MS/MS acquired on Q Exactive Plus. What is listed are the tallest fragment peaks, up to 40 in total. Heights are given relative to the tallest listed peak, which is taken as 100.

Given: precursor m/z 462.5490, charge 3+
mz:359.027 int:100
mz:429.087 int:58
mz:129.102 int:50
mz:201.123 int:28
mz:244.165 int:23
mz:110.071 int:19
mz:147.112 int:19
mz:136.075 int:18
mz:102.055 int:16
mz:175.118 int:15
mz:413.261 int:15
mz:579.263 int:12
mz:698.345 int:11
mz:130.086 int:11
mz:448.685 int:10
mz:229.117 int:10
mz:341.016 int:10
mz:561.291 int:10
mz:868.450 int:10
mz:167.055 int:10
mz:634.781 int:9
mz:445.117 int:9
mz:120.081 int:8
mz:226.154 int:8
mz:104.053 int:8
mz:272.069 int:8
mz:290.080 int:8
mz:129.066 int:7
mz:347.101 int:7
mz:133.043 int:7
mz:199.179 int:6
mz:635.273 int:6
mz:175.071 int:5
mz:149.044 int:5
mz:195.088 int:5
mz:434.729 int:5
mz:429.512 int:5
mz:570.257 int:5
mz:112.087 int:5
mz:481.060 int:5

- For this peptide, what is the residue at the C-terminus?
  K, lysine.

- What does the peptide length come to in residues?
  Residue count: 12.

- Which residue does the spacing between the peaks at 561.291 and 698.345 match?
  Between the peaks lies a gap of 137.054, matching histidine (H), for which the residue mass is 137.059.

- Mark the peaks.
  129.102 -> y1-H2O; 201.123 -> a2; 244.165 -> y2; 110.071 -> imm H; 147.112 -> y1; 102.055 -> imm E; 579.263 -> y10(2+); 698.345 -> y6; 130.086 -> y1-NH3; 229.117 -> b2; 561.291 -> y5; 868.450 -> y8; 634.781 -> y11-H2O(2+); 226.154 -> y2-H2O; 347.101 -> int. C[+57.0215]EG; 133.043 -> imm C(cam); 635.273 -> y11-NH3(2+); 434.729 -> y8(2+); 570.257 -> y10-H2O(2+)

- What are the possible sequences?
  VEC[+57.0215]EGLHSETPK
Match probability: 0.99

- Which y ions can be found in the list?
  y1, y2, y5, y6, y8 and y10.

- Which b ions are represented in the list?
  b2.